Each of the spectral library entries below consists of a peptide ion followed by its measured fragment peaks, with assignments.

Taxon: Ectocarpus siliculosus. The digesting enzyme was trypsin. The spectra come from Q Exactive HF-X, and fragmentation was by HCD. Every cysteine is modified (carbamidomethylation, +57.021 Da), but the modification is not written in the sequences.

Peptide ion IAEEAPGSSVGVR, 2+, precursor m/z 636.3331
101.072[0.03]
102.056[0.05] imm(E)
110.072[0.11]
120.081[0.13]
129.103[0.18]
130.087[0.04]
136.062[0.07]
136.076[0.06]
147.113[0.09]
157.134[0.17] a2
166.061[0.06]
171.149[0.08]
173.093[0.07]
175.119[0.16] y1
185.129[0.29] b2
185.165[0.08]
199.145[0.24]
201.087[0.25]
201.123[0.08]
208.109[0.04]
235.120[0.20]
241.081[0.04]
259.093[0.09]
283.112[0.06]
294.182[0.04]
298.213[0.14]
312.119[0.07] internal-AEE-H2O
314.172[0.13] b3
330.130[0.24] internal-AEE
331.206[0.03] y3
379.712[0.21] y8++
385.210[0.04]
401.167[0.19] internal-AEEA
411.224[0.08]
414.712[0.03]
415.223[0.08] a4
443.214[0.07] b4
486.259[0.04] a5
514.254[0.04] b5
572.337[0.03]
587.294[0.06]
592.286[0.06]
604.344[0.03] y6
609.299[0.08]
626.811[0.04]
627.323[0.03] p-H2O++
627.859[0.22]
644.373[0.03]
661.364[0.06] y7
680.334[0.03]
731.367[0.04]
758.416[1.00] y8
804.400[0.06]
821.439[0.20]
828.420[0.04]
829.452[0.23] y9
861.418[0.22]
958.497[0.13] y10
965.483[0.04]
974.500[0.09]
1036.518[0.07]
1073.565[0.03]
1087.537[0.10] y11
1158.583[0.05] y12
How sure: very high, 99%